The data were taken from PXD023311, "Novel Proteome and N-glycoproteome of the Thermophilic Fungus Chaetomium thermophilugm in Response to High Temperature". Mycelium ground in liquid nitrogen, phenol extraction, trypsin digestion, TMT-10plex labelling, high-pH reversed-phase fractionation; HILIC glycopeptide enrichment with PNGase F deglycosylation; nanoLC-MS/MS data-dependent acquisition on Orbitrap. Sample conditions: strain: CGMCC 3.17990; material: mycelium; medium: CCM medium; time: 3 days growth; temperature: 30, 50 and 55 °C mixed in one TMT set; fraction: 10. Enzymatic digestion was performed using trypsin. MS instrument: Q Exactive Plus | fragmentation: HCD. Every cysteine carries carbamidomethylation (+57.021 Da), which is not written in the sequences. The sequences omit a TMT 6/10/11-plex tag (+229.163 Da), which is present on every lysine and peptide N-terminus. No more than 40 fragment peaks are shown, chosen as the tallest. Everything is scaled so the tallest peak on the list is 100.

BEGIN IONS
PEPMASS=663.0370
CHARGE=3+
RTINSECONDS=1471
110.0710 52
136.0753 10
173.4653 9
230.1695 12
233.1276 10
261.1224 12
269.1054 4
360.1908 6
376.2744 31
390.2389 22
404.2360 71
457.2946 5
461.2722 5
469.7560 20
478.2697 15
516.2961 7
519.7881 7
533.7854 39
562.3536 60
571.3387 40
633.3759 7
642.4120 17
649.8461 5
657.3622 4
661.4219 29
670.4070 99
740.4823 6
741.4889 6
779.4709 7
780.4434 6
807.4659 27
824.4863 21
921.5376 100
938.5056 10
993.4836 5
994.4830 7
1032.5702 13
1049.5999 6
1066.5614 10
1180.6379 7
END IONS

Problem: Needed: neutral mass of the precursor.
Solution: It comes to 1986.089 Da, via (m/z − 1.00728) × 3.

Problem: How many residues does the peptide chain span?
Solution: 12 residues long.

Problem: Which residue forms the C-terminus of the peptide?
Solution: K (lysine).

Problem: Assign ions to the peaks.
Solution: 376.2744 -> y1 +K, 562.3536 -> y2 +W, 661.4219 -> y3 +V, 824.4863 -> y4 +Y, 921.5376 -> y5 +P, 461.2722 -> y5(2+), 1049.5999 -> y6 +Q, 1180.6379 -> y7 +M, 457.2946 -> b2 +NL, 571.3387 -> b3 +N, 670.4070 -> b4 +V, 807.4659 -> b5 +H, 404.2360 -> b5(2+), 938.5056 -> b6 +M, 469.7560 -> b6(2+), 1066.5614 -> b7 +Q, 533.7854 -> b7(2+), 1032.5702 -> y6-17, 642.4120 -> a4, 779.4709 -> a5, 657.3622 -> parent-17(3+), 233.1276 -> int PY-28, 261.1224 -> int PY, 269.1054 -> int HM, 360.1908 -> int PYV, 110.0710 -> H immonium, 136.0753 -> Y immonium, 230.1695 -> cleaved tag

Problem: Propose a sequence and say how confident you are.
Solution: NLNVHMQPYVWK
Probability correct: 0.99

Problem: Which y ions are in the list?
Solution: y1, y2, y3, y4, y5, y6 and y7.